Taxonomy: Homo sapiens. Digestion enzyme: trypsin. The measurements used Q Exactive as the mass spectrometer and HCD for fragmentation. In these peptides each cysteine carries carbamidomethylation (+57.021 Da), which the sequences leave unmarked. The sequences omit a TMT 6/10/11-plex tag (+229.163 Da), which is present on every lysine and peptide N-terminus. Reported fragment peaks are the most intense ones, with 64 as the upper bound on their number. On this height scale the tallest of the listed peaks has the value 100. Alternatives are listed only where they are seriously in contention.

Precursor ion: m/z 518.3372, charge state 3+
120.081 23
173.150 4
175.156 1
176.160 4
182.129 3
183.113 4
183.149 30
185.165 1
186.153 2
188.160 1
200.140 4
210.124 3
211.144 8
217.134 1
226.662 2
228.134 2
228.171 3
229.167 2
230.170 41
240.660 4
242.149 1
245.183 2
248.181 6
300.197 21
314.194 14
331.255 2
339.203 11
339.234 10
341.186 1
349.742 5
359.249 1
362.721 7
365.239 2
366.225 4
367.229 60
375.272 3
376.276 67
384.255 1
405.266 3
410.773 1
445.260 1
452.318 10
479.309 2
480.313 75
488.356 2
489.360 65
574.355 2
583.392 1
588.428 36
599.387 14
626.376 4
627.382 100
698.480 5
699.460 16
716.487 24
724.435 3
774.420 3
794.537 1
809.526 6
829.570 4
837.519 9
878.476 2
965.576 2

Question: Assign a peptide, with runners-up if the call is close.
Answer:
  HLFPIQVIK	99%

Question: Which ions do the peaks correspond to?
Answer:
mz,ion
120.08,immonium F
183.15,internal-PI-CO
200.14,internal-QV-CO
211.14,internal-PI
228.13,internal-QV
230.17,intact tag
240.66,b2++
242.15,internal-IQ
245.18,y2++
314.19,b3++
339.20,internal-PIQ
339.23,a1
359.25,y1-NH3
362.72,b4++
367.23,b1
376.28,y1
452.32,a2
480.31,b2
489.36,y2
588.43,y3
599.39,a3
627.38,b3
698.48,y4-H2O
699.46,y4-NH3
716.49,y4
724.44,b4
809.53,a5
829.57,y5
837.52,b5
965.58,b6